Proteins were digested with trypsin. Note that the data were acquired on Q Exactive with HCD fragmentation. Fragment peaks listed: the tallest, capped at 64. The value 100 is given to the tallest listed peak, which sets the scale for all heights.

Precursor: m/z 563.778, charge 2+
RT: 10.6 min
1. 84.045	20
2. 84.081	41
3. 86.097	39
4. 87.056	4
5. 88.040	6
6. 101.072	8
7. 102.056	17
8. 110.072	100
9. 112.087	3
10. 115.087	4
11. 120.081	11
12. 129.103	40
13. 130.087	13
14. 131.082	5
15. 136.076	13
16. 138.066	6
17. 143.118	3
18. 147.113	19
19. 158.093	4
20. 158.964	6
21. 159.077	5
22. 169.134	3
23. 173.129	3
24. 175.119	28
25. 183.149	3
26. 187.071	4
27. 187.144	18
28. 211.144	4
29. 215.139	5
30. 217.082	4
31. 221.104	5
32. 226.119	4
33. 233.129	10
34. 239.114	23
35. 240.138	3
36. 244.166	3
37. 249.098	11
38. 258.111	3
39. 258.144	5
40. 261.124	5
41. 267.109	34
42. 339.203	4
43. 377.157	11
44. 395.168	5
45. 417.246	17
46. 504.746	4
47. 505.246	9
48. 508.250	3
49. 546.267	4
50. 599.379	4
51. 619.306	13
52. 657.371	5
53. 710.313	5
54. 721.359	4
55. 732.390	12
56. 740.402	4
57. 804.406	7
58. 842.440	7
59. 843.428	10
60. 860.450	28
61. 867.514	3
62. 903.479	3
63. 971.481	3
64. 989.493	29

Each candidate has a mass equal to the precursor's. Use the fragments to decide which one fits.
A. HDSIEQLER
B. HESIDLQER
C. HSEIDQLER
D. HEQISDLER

Best fit: D

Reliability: high, 99%
Ion assignments: immonium H = 110.072 | immonium L/I = 86.097 | b2 = 267.109 | y8 = 989.493 | y1 = 175.119 | y7 = 860.450 | a2 = 239.114 | immonium E-H2O = 84.045 | y3 = 417.246 | immonium E = 102.056 | y5 = 619.306 | y6 = 732.390 | b3-H2O = 377.157 | b2-H2O = 249.098 | y7-NH3 = 843.428 | immonium Q = 101.072 | y7-H2O = 842.440 | immonium D = 88.040 | b3 = 395.168 | b6 = 710.313 | y1-NH3 = 158.093 | y8-H2O = 971.481 | b4 = 508.250 | immonium R-NH3 = 112.087 | internal EQ = 258.111